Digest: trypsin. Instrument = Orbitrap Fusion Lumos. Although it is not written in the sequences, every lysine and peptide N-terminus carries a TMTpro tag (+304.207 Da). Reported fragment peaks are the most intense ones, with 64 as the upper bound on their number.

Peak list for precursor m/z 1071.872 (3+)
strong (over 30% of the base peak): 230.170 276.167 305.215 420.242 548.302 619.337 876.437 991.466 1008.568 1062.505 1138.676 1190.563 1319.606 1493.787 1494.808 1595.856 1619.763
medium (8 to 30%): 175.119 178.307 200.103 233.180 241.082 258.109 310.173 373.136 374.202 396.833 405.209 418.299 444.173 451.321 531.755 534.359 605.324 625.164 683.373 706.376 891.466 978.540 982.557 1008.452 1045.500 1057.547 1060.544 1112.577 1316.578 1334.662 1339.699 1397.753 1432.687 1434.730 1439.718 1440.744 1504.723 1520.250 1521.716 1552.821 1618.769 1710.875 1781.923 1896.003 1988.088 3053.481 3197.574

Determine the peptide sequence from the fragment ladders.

Precursor: m/z 1071.872; charge: 3+; neutral mass: 3212.594 Da.

With water plus a proton (19.018) as the starting point, the y ladder from the C-terminus reads:
y1 175.119: +156.101 = R
y2 276.167: +101.048 = T
y3 405.209: +129.042 = E
y5 605.324: +200.115 = maybe L/I + S, or T + V; order not shown
y6 706.376: +101.052 = T
y7 1138.676: +432.300 = K(+304.21)
y ion 1397.753: +259.077 = a stretch that the mass alone does not identify
y ion 1494.808: +97.055 = P
y ion 1595.856: +101.048 = T
y ion 1710.875: +115.019 = D
y ion 1781.923: +71.048 = A
Final y -> MH+: 1431.68 = a stretch that the mass alone does not identify

b series, read from the N-terminus, starting from a proton (1.007):
b1 420.242: +419.235 = D with the terminal +304.21
b2 548.302: +128.060 = Q
b3 619.337: +71.035 = A
b5 876.437: +257.100 = maybe A + W, or E + Q; order not shown
b6 991.466: +115.029 = D
b7 1062.505: +71.039 = A
b8 1190.563: +128.058 = Q
b9 1319.606: +129.043 = E
b10 1432.687: +113.081 = L/I

Sequence with mass gaps: DQA<gap 257.100>DAQELADTP<gap 259.077>KT<gap 200.115>ETR. L is written for L/I.

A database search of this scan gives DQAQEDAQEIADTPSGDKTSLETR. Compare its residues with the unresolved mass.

The gap of 257.100 is QE, calculated 257.101.
The gap of 259.077 is SGD, calculated 259.080.
The gap of 200.115 is SL, calculated 200.116.
The whole peptide comes to 3212.593 Da, against 3212.594 measured.

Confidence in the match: confident
Peak annotations: b6 at 991.466, y12 at 1595.856, b1 at 420.242, y11 at 1494.808, b3 at 619.337, y2 at 276.167, b9 at 1319.606, y7 at 1138.676, b2 at 548.302, b7 at 1062.505, b5 at 876.437, b8 at 1190.563, whole tag at 305.215, y1 at 175.119, QE internal at 258.109, AQED internal at 444.173, y13 at 1710.875, y6 at 706.376, y14 at 1781.923, b10 at 1432.687, y10 at 1397.753, QA internal at 200.103, y14^2 at 891.466, y5 at 605.324, KT internal at 534.359, b23^2 at 1520.250, QED internal at 373.136, y3 at 405.209